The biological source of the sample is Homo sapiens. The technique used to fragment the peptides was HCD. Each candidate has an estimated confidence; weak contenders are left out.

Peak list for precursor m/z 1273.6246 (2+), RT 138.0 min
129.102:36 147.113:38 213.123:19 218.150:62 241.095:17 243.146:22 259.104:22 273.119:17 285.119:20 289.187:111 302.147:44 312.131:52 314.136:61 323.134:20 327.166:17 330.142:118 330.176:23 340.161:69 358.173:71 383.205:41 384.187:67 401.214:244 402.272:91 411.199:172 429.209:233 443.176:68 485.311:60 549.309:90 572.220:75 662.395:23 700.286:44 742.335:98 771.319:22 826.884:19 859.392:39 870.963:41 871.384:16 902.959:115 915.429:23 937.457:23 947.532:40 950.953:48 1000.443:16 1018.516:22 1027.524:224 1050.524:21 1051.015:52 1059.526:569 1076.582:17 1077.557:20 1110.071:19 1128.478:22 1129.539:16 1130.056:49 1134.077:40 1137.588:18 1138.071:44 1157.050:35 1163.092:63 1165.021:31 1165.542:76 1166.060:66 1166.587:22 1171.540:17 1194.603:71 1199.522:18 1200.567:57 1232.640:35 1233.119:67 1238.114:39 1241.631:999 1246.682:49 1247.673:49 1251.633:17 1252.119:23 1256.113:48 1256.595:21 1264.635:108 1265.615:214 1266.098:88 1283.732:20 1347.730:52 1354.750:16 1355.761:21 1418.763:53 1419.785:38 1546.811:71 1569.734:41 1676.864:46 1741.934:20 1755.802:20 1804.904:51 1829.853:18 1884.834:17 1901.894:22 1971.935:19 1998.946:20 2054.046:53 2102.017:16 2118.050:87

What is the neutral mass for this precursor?
The expression (m/z − 1.00728) × 2 evaluates to 2545.235 Da.

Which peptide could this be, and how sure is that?
ASGGGVPTDEEQATGLEREIM[+15.9949]LAAK (prob. 99%)

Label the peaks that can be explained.
129.102 (y1-H2O), 147.113 (y1), 218.150 (y2), 259.104 (SGGG internal), 273.119 (b4), 289.187 (y3), 302.147 (a5), 312.131 (b5-H2O), 314.136 (PTD internal), 330.142 (b5), 358.173 (QATG internal), 401.214 (a6), 402.272 (y4), 411.199 (b6-H2O), 429.209 (b6), 443.176 (PTDE internal), 485.311 (y5-CH4SO), 549.309 (y5), 572.220 (PTDEE internal), 662.395 (y6), 742.335 (b9), 870.963 (y16-CH4SO 2+), 871.384 (b10), 902.959 (y16 2+), 947.532 (y8), 1027.524 (y19-CH4SO 2+), 1050.524 (y19-H2O 2+), 1051.015 (y19-NH3 2+), 1059.526 (y19 2+), 1076.582 (y9), 1128.478 (b12), 1129.539 (b22 2+), 1134.077 (y22-CH4SO 2+), 1137.588 (y21 2+), 1166.060 (y22 2+), 1194.603 (y23 2+), 1199.522 (b13), 1200.567 (b24 2+), 1238.114 (y24 2+), 1241.631 (parent-CH4SO 2+), 1246.682 (y11), 1264.635 (parent-H2O 2+), 1283.732 (y12-CH4SO), 1347.730 (y12), 1418.763 (y13), 1546.811 (y14), 1755.802 (b18), 1804.904 (y16), 1884.834 (b19), 1901.894 (y17-H2O), 2054.046 (y19-CH4SO), 2118.050 (y19)

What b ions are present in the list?
b4, b5, b6, b9, b10, b12, b13, b18, b19, b22 and b24.

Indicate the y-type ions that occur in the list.
y1, y2, y3, y4, y5, y6, y8, y9, y11, y12, y13, y14, y16, y19, y21, y22, y23 and y24.

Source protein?
Cytochrome c oxidase subunit 5B, mitochondrial (COX5B, P10606), residues 32 to 56.